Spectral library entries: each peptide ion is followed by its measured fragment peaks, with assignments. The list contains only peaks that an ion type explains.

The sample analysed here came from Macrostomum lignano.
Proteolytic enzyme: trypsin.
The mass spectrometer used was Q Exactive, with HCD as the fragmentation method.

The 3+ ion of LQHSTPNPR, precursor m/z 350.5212
110.072	58	H immonium
158.092	11	y1-NH3+
175.119	50	y1+
207.088	15	internal-HS-H2O
212.104	23	internal-PN
225.098	6	internal-HS
242.137	16	y4++
254.160	5	y2-H2O+
255.146	27	y2-NH3+
272.172	100	y2+
275.144	4	b5-H2O++
369.188	12	y3-NH3+
379.209	17	b3+
386.215	32	y3+
448.234	4	b4-H2O+
466.241	7	b4+
483.269	76	y4+
549.279	18	b5-H2O+
671.349	13	y6+
Assignment confidence: confident, 99%

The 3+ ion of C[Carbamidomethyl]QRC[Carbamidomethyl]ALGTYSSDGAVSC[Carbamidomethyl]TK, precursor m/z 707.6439
129.102	10	y1-H2O+
130.086	5	y1-NH3+
131.082	3	internal-GT-CO
133.043	9	a1+
136.076	100	Y immonium
147.076	4	internal-SS-CO
147.113	6	y1+
157.061	4	internal-SS-H2O
159.076	4	internal-GT
175.071	4	internal-SS
223.108	8	internal-YS-CO
230.150	3	y2-H2O+
232.075	3	internal-C[Carbamidomethyl]A
233.092	3	internal-YS-H2O
244.093	3	internal-DGA
248.160	12	y2+
251.103	9	internal-YS
260.087	3	internal-SDG
289.097	4	b2+
303.118	3	b4++
331.124	3	internal-SDGA
338.636	10	b5++
395.178	4	b6++
408.191	14	y3+
423.690	6	b7++
445.197	4	b3+
465.207	13	b8-H2O++
474.212	5	b8++
495.223	35	y4+
546.739	4	b9-H2O++
590.255	4	b10-H2O++
594.291	18	y5+
648.270	4	a5+
665.327	4	y6+
676.265	12	b5+
722.350	21	y7+
761.354	6	a6+
789.349	16	b6+
837.378	14	y8+
846.372	11	b7+
919.418	4	a8+
924.409	15	y9+
929.407	7	b8-H2O+
947.420	11	b8+
1011.441	16	y10+
1110.480	4	b9+
1174.497	3	y11+
Assignment confidence: confident, 99%

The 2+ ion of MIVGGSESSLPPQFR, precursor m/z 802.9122
104.054	7	M immonium
120.081	23	F immonium
175.119	13	y1+
201.124	2	internal-SL
214.118	7	internal-VGG
217.137	72	a2+
245.132	44	b2+
322.187	3	y2+
547.300	10	y4+
627.326	11	y5-NH3+
644.353	100	y5+
757.437	6	y6+
844.473	12	y7+
931.501	21	y8+
1060.542	10	y9+
1147.569	8	y10+
1204.591	8	y11+
1261.620	33	y12+
1360.686	15	y13+
Assignment confidence: confident, 99%

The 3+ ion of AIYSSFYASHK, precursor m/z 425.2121
110.072	24	H immonium
120.081	39	F immonium
129.103	21	y1-H2O+
130.087	8	y1-NH3+
136.076	100	Y immonium
147.113	14	y1+
157.134	64	a2+
185.129	7	b2+
207.113	11	internal-SF-CO
223.108	19	internal-YS-CO
225.099	7	internal-SH
233.092	8	internal-YS-H2O
235.108	27	internal-SF
251.103	7	internal-YS
266.162	6	y2-H2O+
278.125	3	internal-ASH-H2O
284.172	9	y2+
296.136	4	internal-ASH
371.204	10	y3+
442.241	11	y4+
605.306	14	y5+
752.376	7	y6+
839.405	11	y7+
926.436	11	y8+
Assignment confidence: confident, 99%

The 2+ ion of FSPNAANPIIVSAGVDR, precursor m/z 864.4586
120.081	11	F immonium
175.119	27	y1+
183.149	4	internal-PI-CO
184.108	6	internal-PN-CO
186.087	6	internal-NA
207.113	6	a2+
211.145	4	internal-PI
212.103	38	internal-PN
235.108	4	b2+
257.125	2	internal-NAA
283.140	44	internal-PNA
290.146	4	y2+
324.228	2	internal-PII
325.187	2	internal-NPI
354.177	26	internal-PNAA
370.173	7	internal-SPNA
371.204	3	y3-H2O+
446.236	5	y4+
468.220	17	internal-PNAAN
500.216	2	b5-NH3+
517.237	3	b5+
517.274	4	y5+
570.267	5	b6-H2O+
588.278	2	b6+
604.305	21	y6+
685.294	5	b7-NH3+
702.319	2	b7+
703.375	22	y7+
747.406	5	y15++
816.460	14	y8+
929.542	7	y9+
1026.596	100	y10+
1140.639	41	y11+
1211.677	24	y12+
1282.708	8	y13+
1396.749	4	y14+
Assignment confidence: confident, 99%

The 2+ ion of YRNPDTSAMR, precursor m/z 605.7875
104.053	21	M immonium
136.076	97	Y immonium
158.092	30	y1-NH3+
175.119	100	y1+
289.132	20	y2-NH3+
303.146	58	b2-NH3+
320.171	21	b2+
434.215	21	b3+
565.276	79	y5+
596.782	10	precursor-H2O++
646.297	60	b5+
777.357	60	y7+
877.420	19	a8+
891.399	42	y8+
905.410	23	b8+
1036.448	10	b9+
Assignment confidence: confident, 98%